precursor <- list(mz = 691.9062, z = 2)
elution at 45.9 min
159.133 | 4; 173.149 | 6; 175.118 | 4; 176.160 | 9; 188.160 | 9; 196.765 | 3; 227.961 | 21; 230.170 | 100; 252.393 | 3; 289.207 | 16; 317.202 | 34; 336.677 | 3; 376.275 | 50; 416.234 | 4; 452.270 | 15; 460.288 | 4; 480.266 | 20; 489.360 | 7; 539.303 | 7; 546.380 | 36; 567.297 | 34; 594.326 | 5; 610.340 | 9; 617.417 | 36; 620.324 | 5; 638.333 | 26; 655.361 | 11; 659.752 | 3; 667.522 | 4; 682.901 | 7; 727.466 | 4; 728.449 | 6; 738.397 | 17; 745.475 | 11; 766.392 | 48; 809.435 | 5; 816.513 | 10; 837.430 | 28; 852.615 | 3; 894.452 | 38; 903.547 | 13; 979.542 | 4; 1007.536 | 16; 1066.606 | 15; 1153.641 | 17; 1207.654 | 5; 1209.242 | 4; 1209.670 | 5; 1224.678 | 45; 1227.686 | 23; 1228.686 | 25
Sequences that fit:
  [TMT6plex]-SYSAQAGIK[TMT6plex] (prob. 99%)
Formula: C56[13C]8H105N13[15N]2O18 | Calculated monoisotopic mass: 1381.7971 Da | Precursor mass error: +0.5 ppm | Explained intensity: 72% | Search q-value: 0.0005 | Observed mass: 1381.798 Da | Specificity: one end was not made by the enzyme | Residues the ladder does not order: none
Matched peaks: whole tag = 230.170 | a1 = 289.207 | b1 = 317.202 | y1 = 376.275 | b2 = 480.266 | y2 = 489.360 | a3 = 539.303 | y3 = 546.380 | b3 = 567.297 | a4 = 610.340 | y4 = 617.417 | b4-H2O = 620.324 | b4 = 638.333 | p-H2O++ = 682.901 | y5-NH3 = 728.449 | a5 = 738.397 | y5 = 745.475 | b5 = 766.392 | a6 = 809.435 | y6 = 816.513 | b6 = 837.430 | b7 = 894.452 | y7 = 903.547 | a8 = 979.542 | b8 = 1007.536 | y8 = 1066.606

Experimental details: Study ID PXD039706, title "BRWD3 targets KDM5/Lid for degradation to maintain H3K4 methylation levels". Organism of origin: Drosophila melanogaster. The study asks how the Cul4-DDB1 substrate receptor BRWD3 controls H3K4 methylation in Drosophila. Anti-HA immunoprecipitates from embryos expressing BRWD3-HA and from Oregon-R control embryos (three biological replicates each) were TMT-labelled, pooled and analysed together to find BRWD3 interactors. The sample: material: embryos; time: 18-24 h after egg laying; extract: anti-HA immunoprecipitation; mixed conditions: BRWD3-HA IP and Oregon-R control IP, 3 replicates each. The sample was digested using trypsin. The mass spectrometer used was Orbitrap Fusion, with HCD as the fragmentation method.